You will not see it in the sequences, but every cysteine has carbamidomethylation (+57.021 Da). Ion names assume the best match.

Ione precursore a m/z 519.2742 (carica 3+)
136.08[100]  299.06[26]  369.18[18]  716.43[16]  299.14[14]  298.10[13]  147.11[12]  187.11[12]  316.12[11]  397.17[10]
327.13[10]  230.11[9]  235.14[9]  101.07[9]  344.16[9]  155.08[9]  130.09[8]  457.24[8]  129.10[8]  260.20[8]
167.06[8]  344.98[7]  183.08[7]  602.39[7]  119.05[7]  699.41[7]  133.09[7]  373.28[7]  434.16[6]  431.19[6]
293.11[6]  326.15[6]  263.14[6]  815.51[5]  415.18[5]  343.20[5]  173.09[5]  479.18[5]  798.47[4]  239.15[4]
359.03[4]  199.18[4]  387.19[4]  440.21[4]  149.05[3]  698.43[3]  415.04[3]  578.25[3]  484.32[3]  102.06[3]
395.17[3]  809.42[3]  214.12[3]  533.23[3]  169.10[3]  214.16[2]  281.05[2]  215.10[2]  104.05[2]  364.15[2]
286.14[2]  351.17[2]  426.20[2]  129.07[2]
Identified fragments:
101.07 Q immonium
102.06 a1
129.10 y1-H2O
130.09 y1-NH3
136.08 Y immonium
147.11 y1
173.09 a2
183.08 b2-H2O
187.11 internal DV-CO
214.12 internal VN
215.10 internal DV
230.11 internal TQ
235.14 internal VY-CO
260.20 y2
263.14 internal VY
286.14 internal ADV
298.10 b3-H2O
299.14 internal YY-CO
316.12 b3
326.15 internal NTQ-H2O
327.13 internal YY
343.20 internal TQL
344.16 internal NTQ
373.28 y3
387.19 a4
397.17 b4-H2O
415.18 b4
426.20 internal VYY
457.24 internal NTQL
484.32 y4-NH3
578.25 b5
602.39 y5
698.43 y6-H2O
699.41 y6-NH3
716.43 y6
798.47 y7-NH3
815.51 y7
Best match: EADVYYVNTQLLK [near certain]
Molecular formula: C71H110N16O23 | Calculated monoisotopic mass: 1554.7930 Da | Error: +5.0 ppm | Matched intensity: 70% | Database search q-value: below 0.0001

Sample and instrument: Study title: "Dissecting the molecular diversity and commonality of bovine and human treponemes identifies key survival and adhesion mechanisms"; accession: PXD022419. Peptides were generated by digestion with trypsin. The instrument in this experiment was Q Exactive.